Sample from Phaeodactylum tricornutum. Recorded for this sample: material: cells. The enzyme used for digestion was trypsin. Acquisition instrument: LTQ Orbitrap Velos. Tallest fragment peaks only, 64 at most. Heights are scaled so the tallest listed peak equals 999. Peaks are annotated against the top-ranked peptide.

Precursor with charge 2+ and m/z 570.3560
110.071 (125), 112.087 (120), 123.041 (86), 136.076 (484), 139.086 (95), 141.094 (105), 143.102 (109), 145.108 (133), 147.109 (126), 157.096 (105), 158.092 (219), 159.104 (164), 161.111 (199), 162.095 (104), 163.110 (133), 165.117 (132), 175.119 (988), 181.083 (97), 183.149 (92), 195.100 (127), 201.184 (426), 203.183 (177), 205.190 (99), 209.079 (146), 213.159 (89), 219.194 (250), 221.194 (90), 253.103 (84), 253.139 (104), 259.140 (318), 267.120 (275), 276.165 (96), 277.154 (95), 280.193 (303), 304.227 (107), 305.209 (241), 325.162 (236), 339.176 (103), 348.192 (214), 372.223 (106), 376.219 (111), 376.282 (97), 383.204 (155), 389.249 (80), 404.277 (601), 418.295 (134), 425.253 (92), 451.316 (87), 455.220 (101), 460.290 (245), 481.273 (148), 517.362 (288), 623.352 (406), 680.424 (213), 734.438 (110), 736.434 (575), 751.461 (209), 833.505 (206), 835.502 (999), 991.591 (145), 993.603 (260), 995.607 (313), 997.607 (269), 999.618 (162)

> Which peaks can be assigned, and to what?
112.09 imm R-NH3; 136.08 imm Y; 158.09 y1-NH3; 175.12 y1; 259.14 y2-NH3; 276.17 y2; 305.21 whole tag; 348.19 internal LYA; 372.22 y3-NH3; 376.28 a1; 389.25 y3; 404.28 b1; 460.29 y4; 517.36 b2; 623.35 y5; 680.42 b3; 736.43 y6; 751.46 b4

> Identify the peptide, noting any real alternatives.
[iTRAQ8plex]-VLYALTR
Reliability: 0.99

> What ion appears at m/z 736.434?
The peak at m/z 736.434 is assigned to y6, which represents the last 6 residues (LYALTR), charge 1+.

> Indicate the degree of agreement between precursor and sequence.
The theoretical value, m/z 570.3581, yields a relative error of -3.7 ppm.